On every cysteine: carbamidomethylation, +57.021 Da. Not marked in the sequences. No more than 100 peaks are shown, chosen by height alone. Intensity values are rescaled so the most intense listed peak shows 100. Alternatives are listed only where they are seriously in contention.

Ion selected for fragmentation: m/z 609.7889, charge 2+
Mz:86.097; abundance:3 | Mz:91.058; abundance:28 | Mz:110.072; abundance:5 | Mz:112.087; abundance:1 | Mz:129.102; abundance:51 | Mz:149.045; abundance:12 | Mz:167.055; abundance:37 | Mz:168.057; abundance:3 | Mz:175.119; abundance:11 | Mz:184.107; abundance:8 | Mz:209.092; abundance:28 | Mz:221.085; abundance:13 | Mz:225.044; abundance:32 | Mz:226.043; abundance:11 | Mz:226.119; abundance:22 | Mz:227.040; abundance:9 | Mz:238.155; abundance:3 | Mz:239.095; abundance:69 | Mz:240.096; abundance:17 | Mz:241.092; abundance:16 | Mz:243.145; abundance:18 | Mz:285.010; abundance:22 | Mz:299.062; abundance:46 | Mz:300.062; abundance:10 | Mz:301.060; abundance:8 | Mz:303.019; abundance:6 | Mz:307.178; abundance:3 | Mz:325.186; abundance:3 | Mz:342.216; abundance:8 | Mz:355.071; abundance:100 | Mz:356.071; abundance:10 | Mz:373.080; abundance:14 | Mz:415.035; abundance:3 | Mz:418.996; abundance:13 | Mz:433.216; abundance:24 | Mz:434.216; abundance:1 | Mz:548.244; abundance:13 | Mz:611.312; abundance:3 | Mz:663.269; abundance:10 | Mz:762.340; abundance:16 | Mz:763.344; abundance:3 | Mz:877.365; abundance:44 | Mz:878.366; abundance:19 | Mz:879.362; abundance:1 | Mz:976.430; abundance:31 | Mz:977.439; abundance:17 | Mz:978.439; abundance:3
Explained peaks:
* 175.119 = y1 +R
* 433.216 = y4 +GNS
* 548.244 = y5 +D
* 663.269 = y6 +D
* 762.340 = y7 +V
* 877.365 = y8 +D
* 976.430 = y9 +V
* 243.145 = b2 +NK
* 342.216 = b3 +V
* 226.119 = b2-NH3
* 325.186 = b3-NH3
* 112.087 = imm R-NH3
* 434.216 = y4 13C
* 763.344 = y7 13C
* 878.366 = y8 13C
* 879.362 = y8 13C2
* 977.439 = y9 13C
* 978.439 = y9 13C2
Top hit: NKVDVDDGNSR, probability 99%
Formula: C47H79N17O21
Theoretical neutral mass: 1217.5636 Da
Mass error: -0.3 ppm
Intensity explained: 30%
Bonds covered: 7 of 10
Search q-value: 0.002
Protein match: Ras-related protein RABG3f (RABG3F, Q9LS94)
Residues: 125-135
Neutral mass: 1217.563 Da
Residues whose order the peaks leave open: N1-K2, G8-S10

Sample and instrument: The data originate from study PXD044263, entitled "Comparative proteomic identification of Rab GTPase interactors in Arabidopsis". Sampled organism(s): Arabidopsis thaliana. The sample: strain: Col-0; material: roots; treatment: naphthyl acetic acid; dose: 5 µM; time: 3 days after treatment (17 days growth); medium: 0.3x Murashige and Skoog, 1% sucrose, liquid; extract: anti-GFP co-immunoprecipitation of crosslinked microsomes. Proteins were cut into peptides with trypsin. The mass spectrometer was Q Exactive.